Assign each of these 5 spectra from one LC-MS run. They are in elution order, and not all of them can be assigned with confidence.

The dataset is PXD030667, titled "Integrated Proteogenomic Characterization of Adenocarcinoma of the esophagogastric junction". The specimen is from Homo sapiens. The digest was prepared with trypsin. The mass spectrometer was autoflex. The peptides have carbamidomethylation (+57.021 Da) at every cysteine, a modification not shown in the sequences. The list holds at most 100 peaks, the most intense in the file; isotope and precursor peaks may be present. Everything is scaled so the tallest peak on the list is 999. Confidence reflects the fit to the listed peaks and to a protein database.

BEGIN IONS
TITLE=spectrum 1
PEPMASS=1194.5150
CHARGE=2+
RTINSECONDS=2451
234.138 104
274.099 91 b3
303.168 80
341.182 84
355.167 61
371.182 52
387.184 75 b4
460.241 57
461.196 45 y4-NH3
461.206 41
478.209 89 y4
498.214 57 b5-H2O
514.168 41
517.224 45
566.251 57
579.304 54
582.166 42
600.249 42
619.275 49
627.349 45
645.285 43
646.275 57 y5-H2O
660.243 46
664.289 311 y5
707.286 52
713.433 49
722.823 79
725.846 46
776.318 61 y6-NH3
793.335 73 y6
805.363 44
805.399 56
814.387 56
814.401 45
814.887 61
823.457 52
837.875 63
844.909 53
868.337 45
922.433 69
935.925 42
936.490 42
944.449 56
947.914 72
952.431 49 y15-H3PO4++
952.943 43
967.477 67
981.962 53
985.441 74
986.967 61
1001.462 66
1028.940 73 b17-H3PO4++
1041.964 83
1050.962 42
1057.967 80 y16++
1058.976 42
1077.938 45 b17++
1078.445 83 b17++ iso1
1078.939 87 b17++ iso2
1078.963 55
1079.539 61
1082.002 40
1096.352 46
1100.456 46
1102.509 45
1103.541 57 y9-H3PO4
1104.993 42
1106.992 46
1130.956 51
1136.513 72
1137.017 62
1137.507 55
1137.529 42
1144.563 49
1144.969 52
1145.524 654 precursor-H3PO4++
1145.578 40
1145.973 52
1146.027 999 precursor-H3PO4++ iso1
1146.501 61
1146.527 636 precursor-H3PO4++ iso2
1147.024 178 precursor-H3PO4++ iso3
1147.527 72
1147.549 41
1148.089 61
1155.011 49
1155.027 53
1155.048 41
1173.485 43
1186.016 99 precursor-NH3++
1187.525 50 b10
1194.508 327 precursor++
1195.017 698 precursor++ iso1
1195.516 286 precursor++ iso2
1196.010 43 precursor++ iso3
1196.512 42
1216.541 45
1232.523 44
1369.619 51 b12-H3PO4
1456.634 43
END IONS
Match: SGELEQEEERLS(+79.97)KEWEDSK (probable)
Chemical formula: C96H151N26O43P
Precursor error: -0.5 ppm
Intensity explained: 58%
Measured neutral mass: 2387.015 Da
Residues whose order the peaks leave open: S1-E3, E5-R10, L11-K13, E16-D17, S18-K19

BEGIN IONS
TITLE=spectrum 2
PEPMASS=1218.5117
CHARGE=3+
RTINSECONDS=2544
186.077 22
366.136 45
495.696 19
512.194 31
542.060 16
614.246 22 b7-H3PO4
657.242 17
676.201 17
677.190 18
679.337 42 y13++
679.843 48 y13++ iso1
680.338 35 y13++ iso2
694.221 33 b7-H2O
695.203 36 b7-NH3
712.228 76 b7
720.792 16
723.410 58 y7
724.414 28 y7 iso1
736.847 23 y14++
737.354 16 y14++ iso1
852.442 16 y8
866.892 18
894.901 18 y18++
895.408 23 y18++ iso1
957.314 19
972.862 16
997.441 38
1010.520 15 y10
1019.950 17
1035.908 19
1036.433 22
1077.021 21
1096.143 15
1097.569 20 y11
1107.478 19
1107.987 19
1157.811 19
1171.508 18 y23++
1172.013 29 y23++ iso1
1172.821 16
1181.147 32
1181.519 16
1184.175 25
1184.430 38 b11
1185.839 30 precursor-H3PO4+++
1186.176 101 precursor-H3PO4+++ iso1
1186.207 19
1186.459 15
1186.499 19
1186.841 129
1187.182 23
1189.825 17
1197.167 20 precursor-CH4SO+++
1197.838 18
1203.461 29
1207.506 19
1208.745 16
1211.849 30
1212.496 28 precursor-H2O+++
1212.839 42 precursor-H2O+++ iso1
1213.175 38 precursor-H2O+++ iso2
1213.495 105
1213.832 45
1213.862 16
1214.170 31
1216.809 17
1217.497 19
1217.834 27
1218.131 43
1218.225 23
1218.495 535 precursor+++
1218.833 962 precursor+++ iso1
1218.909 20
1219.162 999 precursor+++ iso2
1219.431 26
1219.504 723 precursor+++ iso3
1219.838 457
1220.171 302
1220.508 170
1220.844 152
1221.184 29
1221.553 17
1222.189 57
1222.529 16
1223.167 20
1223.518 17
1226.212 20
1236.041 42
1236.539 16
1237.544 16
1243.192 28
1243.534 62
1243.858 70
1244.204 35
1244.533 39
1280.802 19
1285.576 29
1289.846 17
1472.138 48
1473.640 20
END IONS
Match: QGSGS(+79.97)SQPM(+15.99)EVQEGYGFGSGDDPYSSAEPHVSGVK (uncertain); or QGS(+79.97)GSSQPM(+15.99)EVQEGYGFGSGDDPYSSAEPHVSGVK (outside chance); or QGSGSS(+79.97)QPM(+15.99)EVQEGYGFGSGDDPYSSAEPHVSGVK (outside chance)
Measured neutral mass: 3652.513 Da

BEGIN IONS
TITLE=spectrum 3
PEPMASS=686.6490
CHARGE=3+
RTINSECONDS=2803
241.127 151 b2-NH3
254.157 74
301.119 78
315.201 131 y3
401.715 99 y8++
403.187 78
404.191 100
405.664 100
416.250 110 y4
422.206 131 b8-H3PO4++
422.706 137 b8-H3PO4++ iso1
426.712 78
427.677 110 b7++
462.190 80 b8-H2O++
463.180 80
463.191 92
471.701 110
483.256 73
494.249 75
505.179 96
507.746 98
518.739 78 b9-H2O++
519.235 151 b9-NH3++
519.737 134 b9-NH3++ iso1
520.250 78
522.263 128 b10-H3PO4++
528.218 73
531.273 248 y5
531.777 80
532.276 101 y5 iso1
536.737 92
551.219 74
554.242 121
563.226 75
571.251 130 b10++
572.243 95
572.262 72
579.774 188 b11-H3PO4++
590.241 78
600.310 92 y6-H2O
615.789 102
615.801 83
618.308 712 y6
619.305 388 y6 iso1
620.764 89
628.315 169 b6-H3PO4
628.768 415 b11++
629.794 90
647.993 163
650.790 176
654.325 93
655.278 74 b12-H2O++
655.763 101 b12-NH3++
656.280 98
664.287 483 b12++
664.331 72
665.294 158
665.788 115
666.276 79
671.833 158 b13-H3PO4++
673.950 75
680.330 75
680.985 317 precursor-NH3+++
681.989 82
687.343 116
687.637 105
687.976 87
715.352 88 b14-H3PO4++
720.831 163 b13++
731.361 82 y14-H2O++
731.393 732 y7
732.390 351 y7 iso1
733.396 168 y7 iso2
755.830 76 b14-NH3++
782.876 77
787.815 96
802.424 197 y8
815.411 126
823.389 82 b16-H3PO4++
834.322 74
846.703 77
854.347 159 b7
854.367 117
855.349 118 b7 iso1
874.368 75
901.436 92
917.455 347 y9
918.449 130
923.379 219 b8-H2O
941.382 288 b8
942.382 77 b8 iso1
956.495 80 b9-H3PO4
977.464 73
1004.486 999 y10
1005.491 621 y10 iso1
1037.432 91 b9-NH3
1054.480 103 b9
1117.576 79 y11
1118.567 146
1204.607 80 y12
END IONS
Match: TRPGS(+79.97)FQSLSDALSDTPAK (uncertain); or T(+79.97)RPGSFQSLSDALSDTPAK (uncertain)
Measured neutral mass: 2056.925 Da

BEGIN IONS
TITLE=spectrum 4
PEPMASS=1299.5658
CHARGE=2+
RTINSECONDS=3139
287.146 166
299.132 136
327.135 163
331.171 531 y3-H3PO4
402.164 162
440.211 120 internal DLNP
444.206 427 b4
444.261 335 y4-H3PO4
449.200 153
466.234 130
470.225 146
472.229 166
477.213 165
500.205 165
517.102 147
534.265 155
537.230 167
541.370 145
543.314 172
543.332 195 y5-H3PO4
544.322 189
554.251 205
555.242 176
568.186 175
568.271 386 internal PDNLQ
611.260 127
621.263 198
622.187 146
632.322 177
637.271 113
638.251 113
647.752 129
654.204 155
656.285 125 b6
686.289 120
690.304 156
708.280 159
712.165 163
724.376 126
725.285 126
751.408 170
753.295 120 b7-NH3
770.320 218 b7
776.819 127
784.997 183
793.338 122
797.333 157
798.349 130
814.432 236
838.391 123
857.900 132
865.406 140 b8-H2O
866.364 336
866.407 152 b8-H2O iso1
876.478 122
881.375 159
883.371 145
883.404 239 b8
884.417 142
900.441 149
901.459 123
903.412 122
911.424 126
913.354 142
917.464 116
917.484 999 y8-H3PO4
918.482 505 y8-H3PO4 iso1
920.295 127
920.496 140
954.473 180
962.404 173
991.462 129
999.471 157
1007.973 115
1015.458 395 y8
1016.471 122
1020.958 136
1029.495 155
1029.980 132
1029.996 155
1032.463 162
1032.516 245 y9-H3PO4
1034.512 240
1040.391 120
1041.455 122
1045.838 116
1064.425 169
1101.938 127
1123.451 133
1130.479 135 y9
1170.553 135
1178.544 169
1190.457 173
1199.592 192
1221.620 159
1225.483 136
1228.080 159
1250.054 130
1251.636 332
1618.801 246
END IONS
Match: TDLNPDNLQGGDDLDPNYVLSS(+79.97)R (uncertain); or TDLNPDNLQGGDDLDPNYVLS(+79.97)SR (outside chance)
Measured neutral mass: 2597.117 Da

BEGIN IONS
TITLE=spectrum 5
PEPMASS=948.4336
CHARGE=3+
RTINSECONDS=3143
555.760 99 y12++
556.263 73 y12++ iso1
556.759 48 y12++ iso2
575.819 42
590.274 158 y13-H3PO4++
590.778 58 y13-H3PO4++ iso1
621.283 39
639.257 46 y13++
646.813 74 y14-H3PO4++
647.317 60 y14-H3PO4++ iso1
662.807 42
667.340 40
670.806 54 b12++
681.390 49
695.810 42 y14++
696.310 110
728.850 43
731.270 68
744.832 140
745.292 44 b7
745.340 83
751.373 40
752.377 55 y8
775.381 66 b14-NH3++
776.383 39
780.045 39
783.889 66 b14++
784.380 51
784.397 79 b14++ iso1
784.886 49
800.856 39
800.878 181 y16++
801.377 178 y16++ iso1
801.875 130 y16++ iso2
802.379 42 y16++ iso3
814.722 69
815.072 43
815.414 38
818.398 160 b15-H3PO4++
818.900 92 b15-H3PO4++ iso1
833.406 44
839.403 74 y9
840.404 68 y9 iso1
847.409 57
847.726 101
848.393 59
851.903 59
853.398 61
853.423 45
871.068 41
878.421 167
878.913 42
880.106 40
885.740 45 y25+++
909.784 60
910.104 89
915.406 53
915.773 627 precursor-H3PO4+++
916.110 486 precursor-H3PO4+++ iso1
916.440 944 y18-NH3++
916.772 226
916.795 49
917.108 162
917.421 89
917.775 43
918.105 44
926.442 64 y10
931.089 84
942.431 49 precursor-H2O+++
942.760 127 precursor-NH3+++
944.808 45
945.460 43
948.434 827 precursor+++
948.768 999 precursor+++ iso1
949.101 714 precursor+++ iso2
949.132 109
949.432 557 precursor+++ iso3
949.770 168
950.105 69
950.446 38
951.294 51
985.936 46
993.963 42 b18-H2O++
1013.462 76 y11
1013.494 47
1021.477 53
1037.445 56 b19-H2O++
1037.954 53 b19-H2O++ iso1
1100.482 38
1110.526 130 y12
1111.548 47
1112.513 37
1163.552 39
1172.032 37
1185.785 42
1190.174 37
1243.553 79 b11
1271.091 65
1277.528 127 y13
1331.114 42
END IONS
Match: TSDPTQDLHFTPLLS(+79.97)PSSSTSASSTAK (probable)
Chemical formula: C117H188N31O49P
Precursor error: -4.2 ppm
Intensity explained: 68%
Measured neutral mass: 2842.279 Da
Residues whose order the peaks leave open: T1-S2, D3-D7, L8-T11, T20-K27